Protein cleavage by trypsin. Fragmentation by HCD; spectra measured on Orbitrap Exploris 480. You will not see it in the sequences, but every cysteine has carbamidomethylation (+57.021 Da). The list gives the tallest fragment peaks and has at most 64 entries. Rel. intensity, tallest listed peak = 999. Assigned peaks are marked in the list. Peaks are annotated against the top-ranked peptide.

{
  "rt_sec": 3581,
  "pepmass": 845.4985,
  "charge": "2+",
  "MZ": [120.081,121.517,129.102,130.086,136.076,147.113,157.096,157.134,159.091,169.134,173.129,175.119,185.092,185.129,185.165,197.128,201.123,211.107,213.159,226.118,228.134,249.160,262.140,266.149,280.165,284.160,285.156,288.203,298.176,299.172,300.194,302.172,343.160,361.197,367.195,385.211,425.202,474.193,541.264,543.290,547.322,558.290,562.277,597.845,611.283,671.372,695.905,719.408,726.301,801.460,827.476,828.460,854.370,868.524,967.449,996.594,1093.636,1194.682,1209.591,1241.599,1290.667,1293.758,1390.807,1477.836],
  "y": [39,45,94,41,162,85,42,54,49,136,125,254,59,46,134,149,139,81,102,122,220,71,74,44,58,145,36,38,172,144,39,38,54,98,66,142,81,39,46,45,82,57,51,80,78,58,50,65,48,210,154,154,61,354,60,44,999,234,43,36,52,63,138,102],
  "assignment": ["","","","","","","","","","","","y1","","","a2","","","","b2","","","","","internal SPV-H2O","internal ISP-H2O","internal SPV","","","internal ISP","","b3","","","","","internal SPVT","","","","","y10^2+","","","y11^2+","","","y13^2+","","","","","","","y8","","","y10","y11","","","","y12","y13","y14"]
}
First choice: VISPVTPQPLAIEAVR
Assignment confidence: 99%
Monoisotopic mass: 1688.9825 Da
Precursor error: -0.0 ppm
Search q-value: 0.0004
Likely interfering peptide: VQALEEANNDLENKIQDWYDK (3+), giving y1 147.113, b2 228.134, y2 262.140, b3 299.172, y3 425.202, y4 611.283, y6 854.370, y7 967.449, y9 1209.591